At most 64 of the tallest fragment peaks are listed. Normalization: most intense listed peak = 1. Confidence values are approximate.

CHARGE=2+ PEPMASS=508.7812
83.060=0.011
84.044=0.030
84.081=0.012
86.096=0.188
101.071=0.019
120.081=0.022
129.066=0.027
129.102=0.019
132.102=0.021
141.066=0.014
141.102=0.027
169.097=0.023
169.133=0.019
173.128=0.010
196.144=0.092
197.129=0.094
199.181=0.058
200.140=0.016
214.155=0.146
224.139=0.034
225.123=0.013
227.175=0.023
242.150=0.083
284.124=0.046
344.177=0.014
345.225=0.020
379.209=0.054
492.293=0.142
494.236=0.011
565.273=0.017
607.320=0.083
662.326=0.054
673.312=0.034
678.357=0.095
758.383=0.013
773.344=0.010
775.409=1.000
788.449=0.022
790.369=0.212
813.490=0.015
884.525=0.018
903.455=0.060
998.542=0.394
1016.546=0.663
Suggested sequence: QLPADFGRL
Posterior probability: 99%
Elemental formula: C46H73N13O13 | Monoisotopic mass: 1015.5451 Da | Share of listed intensity explained: 67% | Bond coverage: 6 of 8 | From protein: Leucine-rich repeat-containing protein 59 (LRRC59, Q96AG4) | Taxon: Homo sapiens | Order not shown by the fragments: Q1-L2, G7-R8
Fragment annotation: 84.044: imm. Q-NH3; 86.096: imm. L/I; 101.071: a1; 120.081: imm. F; 132.102: y1; 141.102: internal PA-CO; 169.097: internal PA; 214.155: a2; 224.139: b2-H2O; 225.123: b2-NH3; 242.150: b2; 284.124: internal PAD; 345.225: y3; 492.293: y4; 607.320: y5; 678.357: y6; 758.383: y7-NH3; 775.409: y7; 1016.546: precursor

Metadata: The sample was taken from Homo sapiens. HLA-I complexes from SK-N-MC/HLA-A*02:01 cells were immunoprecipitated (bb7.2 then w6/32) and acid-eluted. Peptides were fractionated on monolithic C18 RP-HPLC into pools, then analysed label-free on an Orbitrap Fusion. Conditions of this sample: run type: fraction series; strain: SK-N-MC expressing HLA-A*02:01; material: cells; health: Ewing sarcoma; treatment: untreated; extract: HLA class I peptides (bb7.2 immunoprecipitation); fraction: 3. Prep note: protease digestion skipped. Spectra were acquired on Orbitrap Fusion.